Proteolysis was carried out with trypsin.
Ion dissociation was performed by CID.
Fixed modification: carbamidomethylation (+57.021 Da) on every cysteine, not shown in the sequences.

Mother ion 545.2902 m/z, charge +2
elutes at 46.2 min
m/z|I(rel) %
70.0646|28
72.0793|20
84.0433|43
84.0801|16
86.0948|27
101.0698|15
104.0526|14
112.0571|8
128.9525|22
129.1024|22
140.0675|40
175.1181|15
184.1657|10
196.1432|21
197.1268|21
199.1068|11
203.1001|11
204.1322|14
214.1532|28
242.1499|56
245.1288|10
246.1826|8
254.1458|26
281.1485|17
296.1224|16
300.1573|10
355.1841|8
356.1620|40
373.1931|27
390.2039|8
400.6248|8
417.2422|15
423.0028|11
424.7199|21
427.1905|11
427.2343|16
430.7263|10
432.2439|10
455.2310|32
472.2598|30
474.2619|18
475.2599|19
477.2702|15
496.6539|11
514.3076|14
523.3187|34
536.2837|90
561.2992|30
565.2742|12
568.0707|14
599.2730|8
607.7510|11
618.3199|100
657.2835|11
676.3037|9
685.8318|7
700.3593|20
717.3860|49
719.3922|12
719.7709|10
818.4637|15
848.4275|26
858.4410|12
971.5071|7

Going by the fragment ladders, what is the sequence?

The precursor m/z of 545.2902 at charge 2+ translates to a neutral mass of 1088.566 Da.

Stepping through the y ions from the C-terminus, beginning from water plus a proton (19.018):
y1 175.1181: +156.1003 = R
y3 417.2422: +242.1241 = possibly E + L/I, or K + N (order not shown)
y4 474.2619: +57.0197 = G
y5 561.2992: +87.0373 = S
y6 618.3199: +57.0207 = G
y7 717.3860: +99.0661 = V
y8 848.4275: +131.0415 = M
Subtract the last y ion from the whole peptide (MH+): 241.15 = possibly L/I + Q (order not shown)

The b series goes from the N-terminus, and its starting value is a proton (1.007):
b2 242.1499: +241.1426 = possibly L/I + Q (order not shown)
b3 373.1931: +131.0432 = M
b4 472.2598: +99.0667 = V

Reading, N- to C-terminus: {241.1426}MVGSG{242.1241}R (unresolved stretches are given as masses).

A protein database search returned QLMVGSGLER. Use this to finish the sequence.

- QL: calculated 241.143, observed 241.1426
- LE: calculated 242.127, observed 242.1241
Whole peptide: calculated 1088.565 Da, measured 1088.566.

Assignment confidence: 99%
Interpreted peaks: 72.0793 [imm V]; 84.0433 [imm E-18]; 86.0948 [imm L/I]; 101.0698 [a1]; 104.0526 [imm M]; 175.1181 [y1]; 214.1532 [a2]; 242.1499 [b2]; 281.1485 [y5^2]; 300.1573 [GLE internal]; 355.1841 [b3-18]; 356.1620 [b3-17]; 373.1931 [b3]; 417.2422 [y3]; 424.7199 [y8^2]; 455.2310 [b4-17]; 472.2598 [b4]; 474.2619 [y4]; 536.2837 [precursor-18^2]; 561.2992 [y5]; 618.3199 [y6]; 700.3593 [y7-17]; 717.3860 [y7]; 848.4275 [y8]